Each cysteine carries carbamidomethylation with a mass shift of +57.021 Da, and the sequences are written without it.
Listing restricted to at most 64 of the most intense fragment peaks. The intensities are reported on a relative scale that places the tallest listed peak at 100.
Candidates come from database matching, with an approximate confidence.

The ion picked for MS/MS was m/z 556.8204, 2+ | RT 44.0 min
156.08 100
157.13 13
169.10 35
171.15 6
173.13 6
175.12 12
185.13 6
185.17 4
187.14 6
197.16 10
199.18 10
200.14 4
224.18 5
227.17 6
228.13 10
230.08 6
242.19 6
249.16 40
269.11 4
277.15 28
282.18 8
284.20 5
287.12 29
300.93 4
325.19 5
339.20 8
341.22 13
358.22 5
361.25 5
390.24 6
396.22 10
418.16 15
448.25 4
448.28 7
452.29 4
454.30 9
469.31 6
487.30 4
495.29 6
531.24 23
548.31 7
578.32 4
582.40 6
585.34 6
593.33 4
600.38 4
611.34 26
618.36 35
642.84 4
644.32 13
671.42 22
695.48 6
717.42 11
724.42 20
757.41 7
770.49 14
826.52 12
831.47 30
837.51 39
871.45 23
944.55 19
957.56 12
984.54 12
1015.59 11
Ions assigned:
* 156.08 = y1
* 287.12 = y2
* 871.45 = y7
* 531.24 = y4
* 418.16 = y3
* 341.22 = int LNL
* 644.32 = y5
* 826.52 = b7
* 957.56 = b8
* 984.54 = y8
* 454.30 = int LNLI
* 339.20 = b3-NH3
* 548.31 = prec-NH3 2+
* 757.41 = y6
* 695.48 = b6
* 242.19 = b2
* 469.31 = b4
* 582.40 = b5
* 358.22 = int ILM
* 224.18 = b2-H2O
* 269.11 = y2-H2O
* 452.29 = b4-NH3
Likeliest peptide: KLNLILMMH
P(correct): 99%
Calculated mass: 1111.6246 Da; Precursor mass error: +1.5 ppm; Intensity explained: 39%; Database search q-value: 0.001; Neutral mass: 1111.626 Da; Cleavage: one end was not made by the enzyme; Residues whose order the peaks leave open: none

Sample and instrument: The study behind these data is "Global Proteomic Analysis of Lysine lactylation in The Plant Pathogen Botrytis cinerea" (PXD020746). Mycelia grown in YEPD, lysed in urea buffer, TCA/acetone precipitated, trypsin digested, high-pH reverse-phase fractionated, anti-lactyllysine immunoaffinity enriched; nanoLC C18 reversed-phase, Q Exactive Orbitrap data-dependent MS/MS. Recorded for this sample: organism: Botrytis cinerea; strain: B05.10; material: mycelium; genotype: wild type; medium: YEPD; extract: anti-lactyllysine enriched tryptic peptides. For digestion, trypsin was used. Tandem mass spectra were obtained on Q Exactive HF by means of HCD fragmentation.